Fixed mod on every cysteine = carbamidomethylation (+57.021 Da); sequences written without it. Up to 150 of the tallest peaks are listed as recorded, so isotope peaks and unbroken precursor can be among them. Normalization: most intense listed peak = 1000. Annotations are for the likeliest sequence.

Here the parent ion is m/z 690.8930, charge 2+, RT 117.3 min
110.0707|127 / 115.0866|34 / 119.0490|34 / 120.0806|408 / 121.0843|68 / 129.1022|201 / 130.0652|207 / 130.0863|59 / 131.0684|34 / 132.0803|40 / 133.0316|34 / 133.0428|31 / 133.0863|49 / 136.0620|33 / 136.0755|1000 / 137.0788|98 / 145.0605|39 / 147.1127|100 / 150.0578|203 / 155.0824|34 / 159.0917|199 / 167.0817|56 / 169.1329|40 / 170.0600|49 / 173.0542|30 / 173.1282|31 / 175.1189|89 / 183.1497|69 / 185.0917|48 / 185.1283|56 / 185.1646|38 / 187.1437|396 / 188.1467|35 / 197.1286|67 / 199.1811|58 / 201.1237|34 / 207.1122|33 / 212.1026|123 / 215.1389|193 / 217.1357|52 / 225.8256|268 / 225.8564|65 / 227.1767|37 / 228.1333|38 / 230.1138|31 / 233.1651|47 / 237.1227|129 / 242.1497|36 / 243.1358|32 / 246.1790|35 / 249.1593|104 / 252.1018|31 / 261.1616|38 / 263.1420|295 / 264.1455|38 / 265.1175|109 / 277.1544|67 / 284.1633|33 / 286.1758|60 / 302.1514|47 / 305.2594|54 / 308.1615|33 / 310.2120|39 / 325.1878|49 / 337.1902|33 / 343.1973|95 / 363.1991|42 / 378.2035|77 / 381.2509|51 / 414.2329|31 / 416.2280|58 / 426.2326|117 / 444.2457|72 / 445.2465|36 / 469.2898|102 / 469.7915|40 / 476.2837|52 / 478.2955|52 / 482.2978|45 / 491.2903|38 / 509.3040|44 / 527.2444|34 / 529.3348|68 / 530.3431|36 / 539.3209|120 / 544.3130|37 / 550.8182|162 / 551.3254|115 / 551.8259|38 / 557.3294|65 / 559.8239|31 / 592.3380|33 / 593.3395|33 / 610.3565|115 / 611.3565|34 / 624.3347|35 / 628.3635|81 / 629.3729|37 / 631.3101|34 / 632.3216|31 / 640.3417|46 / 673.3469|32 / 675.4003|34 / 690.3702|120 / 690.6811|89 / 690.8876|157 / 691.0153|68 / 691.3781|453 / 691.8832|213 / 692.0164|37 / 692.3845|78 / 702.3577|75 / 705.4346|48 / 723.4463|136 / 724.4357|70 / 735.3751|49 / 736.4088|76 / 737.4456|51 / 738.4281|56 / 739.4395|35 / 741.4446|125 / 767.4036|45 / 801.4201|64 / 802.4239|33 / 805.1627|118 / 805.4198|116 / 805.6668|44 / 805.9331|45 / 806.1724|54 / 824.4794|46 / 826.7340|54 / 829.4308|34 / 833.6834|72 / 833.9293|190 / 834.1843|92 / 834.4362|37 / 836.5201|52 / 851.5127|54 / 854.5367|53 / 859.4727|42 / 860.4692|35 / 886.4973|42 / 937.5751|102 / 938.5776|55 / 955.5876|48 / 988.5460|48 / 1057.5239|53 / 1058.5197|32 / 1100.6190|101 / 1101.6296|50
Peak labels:
150.06,y1 +M
263.14,y2 +L
527.24,y4 +TY
640.34,y5 +I
215.14,b2 +TI
343.20,b3 +Q
444.25,b4 +T
557.33,b5 +I
628.36,b6 +A
741.44,b7 +L
854.54,b8 +I
955.59,b9 +T
197.13,b2-H2O
325.19,b3-H2O
426.23,b4-H2O
539.32,b5-H2O
610.36,b6-H2O
723.45,b7-H2O
724.44,b7-NH3
836.52,b8-H2O
937.58,b9-H2O
1100.62,b10-H2O
187.14,a2
529.33,a5
286.18,TIA internal
378.20,ITY internal
414.23,QTIA internal
136.08,Imm-Y
137.08,Imm-Y M+1
188.15,a2 M+1
264.15,y2 M+1
445.25,b4 M+1
530.34,a5 M+1
611.36,b6-H2O M+1
938.58,b9-H2O M+1
1101.63,b10-H2O M+1
Interpretation: TIQTIALITYLM, high, 99%
Mods: none | Elemental formula: C64H109N13O18S | Monoisotopic mass: 1379.7734 Da | Backbone bonds with an ion: 10 of 11 | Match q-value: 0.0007 | Cleavage: one end was not made by the enzyme | Residues the ladder does not order: T1-I2

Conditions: Material from Homo sapiens was analysed. Structural study of the recombinant 13-subunit human PBAF chromatin remodeling complex bound to an in vitro acetylated nucleosome in the ADP-BeF3 state. Cross-linking mass spectrometry of the PBAF-nucleosome complex supported cryo-EM model building; the three runs are repeat injections of one cross-linked sample. Proteolysis: trypsin. Run on Q Exactive, fragmented with HCD.